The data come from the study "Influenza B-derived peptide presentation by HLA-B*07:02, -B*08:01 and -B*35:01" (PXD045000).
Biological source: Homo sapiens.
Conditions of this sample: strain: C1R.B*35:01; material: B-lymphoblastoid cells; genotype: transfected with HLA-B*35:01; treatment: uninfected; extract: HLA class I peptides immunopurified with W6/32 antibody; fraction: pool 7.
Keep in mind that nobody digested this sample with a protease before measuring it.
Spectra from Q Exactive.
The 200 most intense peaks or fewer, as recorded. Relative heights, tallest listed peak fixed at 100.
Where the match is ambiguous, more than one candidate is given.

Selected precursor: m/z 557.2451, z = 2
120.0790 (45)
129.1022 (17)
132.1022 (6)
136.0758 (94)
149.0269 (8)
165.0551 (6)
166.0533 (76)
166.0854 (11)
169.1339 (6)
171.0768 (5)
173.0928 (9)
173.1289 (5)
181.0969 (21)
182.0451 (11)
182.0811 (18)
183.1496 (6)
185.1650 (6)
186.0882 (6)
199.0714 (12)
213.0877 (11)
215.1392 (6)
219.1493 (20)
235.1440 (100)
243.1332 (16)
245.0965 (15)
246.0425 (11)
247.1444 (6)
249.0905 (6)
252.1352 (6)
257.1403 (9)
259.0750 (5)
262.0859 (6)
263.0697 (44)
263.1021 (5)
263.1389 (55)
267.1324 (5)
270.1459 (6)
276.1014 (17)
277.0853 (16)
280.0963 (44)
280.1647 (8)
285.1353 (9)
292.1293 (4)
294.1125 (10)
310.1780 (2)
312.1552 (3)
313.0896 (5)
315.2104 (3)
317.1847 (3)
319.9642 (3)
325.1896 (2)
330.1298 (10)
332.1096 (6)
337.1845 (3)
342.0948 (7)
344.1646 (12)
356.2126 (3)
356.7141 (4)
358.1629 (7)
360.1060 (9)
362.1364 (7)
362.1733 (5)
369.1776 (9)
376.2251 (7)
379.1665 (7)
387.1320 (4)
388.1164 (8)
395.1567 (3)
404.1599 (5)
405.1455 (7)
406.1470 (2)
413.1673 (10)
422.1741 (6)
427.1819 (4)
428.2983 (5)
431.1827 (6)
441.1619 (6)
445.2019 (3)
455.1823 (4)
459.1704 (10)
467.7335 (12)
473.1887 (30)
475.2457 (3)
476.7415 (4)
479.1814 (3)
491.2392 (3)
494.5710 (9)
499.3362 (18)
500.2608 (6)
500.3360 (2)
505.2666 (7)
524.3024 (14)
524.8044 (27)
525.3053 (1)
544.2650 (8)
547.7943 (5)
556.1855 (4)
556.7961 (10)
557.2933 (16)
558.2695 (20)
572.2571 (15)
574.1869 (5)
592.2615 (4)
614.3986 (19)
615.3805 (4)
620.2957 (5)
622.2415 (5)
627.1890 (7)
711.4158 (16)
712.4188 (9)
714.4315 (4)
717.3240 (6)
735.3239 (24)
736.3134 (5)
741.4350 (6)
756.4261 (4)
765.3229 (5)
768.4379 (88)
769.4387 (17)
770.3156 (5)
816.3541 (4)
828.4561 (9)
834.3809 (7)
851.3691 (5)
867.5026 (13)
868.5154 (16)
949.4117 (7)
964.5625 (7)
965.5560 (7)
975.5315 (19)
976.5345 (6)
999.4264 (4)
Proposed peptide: YVIEDDVNM[+15.9949]
ID confidence: firm, 99%
Chemical formula: C47H72N10O19S
Precursor error: +5.4 ppm
Explained intensity: 36%
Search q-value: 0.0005
Matched peaks:
- 235.14: a(2)
- 136.08: imm(Y)
- 166.05: y(1)
- 263.14: b(2)
- 280.10: y(2)
- 263.07: y(2)-NH3
- 473.19: int. IEDD
- 735.32: b(6)
- 330.13: int. DDV
- 459.17: int. EDDV
- 360.11: int. EDD
- 376.23: b(3)
- 834.38: b(7)
- 362.14: y(3)-NH3
- 342.09: int. EDD-H2O
- 358.16: int. IED
- 379.17: y(3)
- 505.27: b(4)
- 262.09: y(2)-H2O
- 717.32: b(6)-H2O
- 620.30: b(5)